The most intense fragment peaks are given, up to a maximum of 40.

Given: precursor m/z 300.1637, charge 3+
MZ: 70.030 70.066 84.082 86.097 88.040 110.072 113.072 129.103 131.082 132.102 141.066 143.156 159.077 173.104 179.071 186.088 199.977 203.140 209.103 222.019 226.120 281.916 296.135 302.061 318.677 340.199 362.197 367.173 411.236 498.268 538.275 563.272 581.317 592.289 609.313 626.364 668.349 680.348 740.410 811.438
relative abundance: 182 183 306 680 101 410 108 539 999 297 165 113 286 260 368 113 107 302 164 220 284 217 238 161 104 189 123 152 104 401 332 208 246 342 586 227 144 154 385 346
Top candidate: SANKSAHAL (confidence 0.99)
Mods: none | Calculated monoisotopic mass: 897.4668 Da | Error: +2.7 ppm | From protein: Adenylate cyclase type 9 (ADCY9, O60503) | Location: 407-415 | Taxon: Homo sapiens | Residues whose order the peaks leave open: none
Marked peaks: K-NH3 immonium at 84.082, L/I immonium at 86.097, H immonium at 110.072, a(2) at 131.082, y(1) at 132.102, b(2)-H2O at 141.066, b(2) at 159.077, internal AN at 186.088, y(2) at 203.140, internal AH at 209.103, internal SAH at 296.135, y(3) at 340.199, y(7)-NH3^2 at 362.197, internal SAHA at 367.173, y(4) at 411.236, y(5) at 498.268, y(6) at 626.364, y(7) at 740.410, y(8) at 811.438

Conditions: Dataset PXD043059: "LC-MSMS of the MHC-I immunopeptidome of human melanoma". Species: Homo sapiens. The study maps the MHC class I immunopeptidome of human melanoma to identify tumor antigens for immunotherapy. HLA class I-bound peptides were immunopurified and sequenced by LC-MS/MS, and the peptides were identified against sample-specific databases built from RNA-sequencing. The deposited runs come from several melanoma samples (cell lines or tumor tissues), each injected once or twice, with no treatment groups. The sample: extract: MHC class I immunoprecipitated peptides. The spectra come from peptides that were not subjected to protease digestion. Acquired on orbitrap.